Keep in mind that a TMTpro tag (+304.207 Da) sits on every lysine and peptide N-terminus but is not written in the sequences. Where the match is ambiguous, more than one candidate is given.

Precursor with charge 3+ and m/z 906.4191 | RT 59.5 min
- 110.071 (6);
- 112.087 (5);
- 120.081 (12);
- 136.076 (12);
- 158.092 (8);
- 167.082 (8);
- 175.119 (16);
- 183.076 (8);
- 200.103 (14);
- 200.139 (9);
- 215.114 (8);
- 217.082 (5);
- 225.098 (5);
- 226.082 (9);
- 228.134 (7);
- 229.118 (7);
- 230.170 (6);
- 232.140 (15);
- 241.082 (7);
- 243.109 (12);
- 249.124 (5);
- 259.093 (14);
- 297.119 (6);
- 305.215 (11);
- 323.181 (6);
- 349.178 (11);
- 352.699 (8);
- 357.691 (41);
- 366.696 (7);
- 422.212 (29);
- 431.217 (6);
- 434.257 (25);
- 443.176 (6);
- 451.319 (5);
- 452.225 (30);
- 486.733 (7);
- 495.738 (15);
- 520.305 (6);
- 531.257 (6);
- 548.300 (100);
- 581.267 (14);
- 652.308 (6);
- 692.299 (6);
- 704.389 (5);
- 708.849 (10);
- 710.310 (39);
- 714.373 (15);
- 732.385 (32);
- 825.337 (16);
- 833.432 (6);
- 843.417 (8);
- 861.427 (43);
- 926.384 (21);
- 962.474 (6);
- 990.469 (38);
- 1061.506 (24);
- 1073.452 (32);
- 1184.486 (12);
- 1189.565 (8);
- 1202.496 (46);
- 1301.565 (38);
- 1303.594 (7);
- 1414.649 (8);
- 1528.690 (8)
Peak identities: 175.119 -> y1 +R | 232.140 -> y2 +G | 452.225 -> y4 +GY | 581.267 -> y5 +E | 710.310 -> y6 +E | 825.337 -> y7 +D | 926.384 -> y8 +T | 1073.452 -> y9 +F | 1202.496 -> y10 +E | 1301.565 -> y11 +V | 1414.649 -> y12 +L | 1528.690 -> y13 +N | 434.257 -> b1 +E | 548.300 -> b2 +N | 732.385 -> b4 +PS | 861.427 -> b5 +E | 990.469 -> b6 +E | 1061.506 -> b7 +A | 1189.565 -> b8 +Q | 158.092 -> y1-NH3 | 215.114 -> y2-NH3 | 692.299 -> y6-H2O | 1184.486 -> y10-H2O | 714.373 -> b4-H2O | 843.417 -> b5-H2O | 520.305 -> a2 | 704.389 -> a4 | 833.432 -> a5 | 962.474 -> a6 | 200.103 -> int. AQ | 200.139 -> int. NL-CO | 217.082 -> int. SE | 228.134 -> int. NL | 229.118 -> int. VE | 241.082 -> int. EE-H2O | 243.109 -> int. QN | 249.124 -> int. FT | 259.093 -> int. EE | 443.176 -> int. PSEE | 112.087 -> imm(R-NH3) | 120.081 -> imm(F) | 136.076 -> imm(Y) | 305.215 -> intact tag
Proposed sequence: ENPSEEAQNLVEFTDEEGYGR
Confidence: confident
Molecular formula: C109[13C]7H174N28[15N]2O45
Precursor error: -2.6 ppm
Measured neutral mass: 2716.235 Da
Residues whose order the peaks leave open: P3-S4, G18-Y19

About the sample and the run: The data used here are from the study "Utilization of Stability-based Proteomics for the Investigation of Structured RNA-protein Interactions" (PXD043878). Species of origin: Homo sapiens. The enzyme used for digestion was trypsin. Instrument = Orbitrap Exploris 480; fragmentation = HCD.